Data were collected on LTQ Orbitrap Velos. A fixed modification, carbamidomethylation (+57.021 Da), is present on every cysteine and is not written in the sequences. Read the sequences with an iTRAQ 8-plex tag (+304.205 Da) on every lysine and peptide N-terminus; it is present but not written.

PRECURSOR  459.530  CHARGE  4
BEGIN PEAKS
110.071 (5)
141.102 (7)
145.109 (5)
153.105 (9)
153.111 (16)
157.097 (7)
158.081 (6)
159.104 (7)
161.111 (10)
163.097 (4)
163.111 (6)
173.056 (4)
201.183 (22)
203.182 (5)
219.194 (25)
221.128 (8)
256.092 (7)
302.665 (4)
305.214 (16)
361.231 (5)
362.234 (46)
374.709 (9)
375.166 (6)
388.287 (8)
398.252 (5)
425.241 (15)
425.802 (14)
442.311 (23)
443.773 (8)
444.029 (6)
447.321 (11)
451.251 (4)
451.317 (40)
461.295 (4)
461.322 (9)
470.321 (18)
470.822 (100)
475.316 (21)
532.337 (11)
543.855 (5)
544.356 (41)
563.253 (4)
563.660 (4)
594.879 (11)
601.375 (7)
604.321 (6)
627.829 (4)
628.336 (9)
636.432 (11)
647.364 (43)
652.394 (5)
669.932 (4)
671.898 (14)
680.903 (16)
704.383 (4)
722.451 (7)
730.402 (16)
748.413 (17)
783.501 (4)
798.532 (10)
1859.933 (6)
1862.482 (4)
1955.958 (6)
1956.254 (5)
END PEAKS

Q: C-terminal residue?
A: The residue is lysine (K).

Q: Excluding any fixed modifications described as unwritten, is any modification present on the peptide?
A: Modifications to report: none.

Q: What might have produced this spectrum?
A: GIGDTFGKK [0.99]

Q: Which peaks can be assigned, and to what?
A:
  451.317 y1
  442.311 y2 2+
  470.822 y3 2+
  544.356 y4 2+
  594.879 y5 2+
  652.394 y6 2+
  680.903 y7 2+
  362.234 b1
  475.316 b2
  532.337 b3
  647.364 b4
  748.413 b5
  671.898 y7-H2O 2+
  730.402 b5-H2O
  447.321 a2
  173.056 int(GD)
  305.214 tag ion

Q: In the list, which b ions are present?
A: b1, b2, b3, b4 and b5.

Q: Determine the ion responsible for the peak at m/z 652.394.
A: That's y6 2+ at m/z 652.394, in other words the last 6 residues (DTFGKK), charge 2+.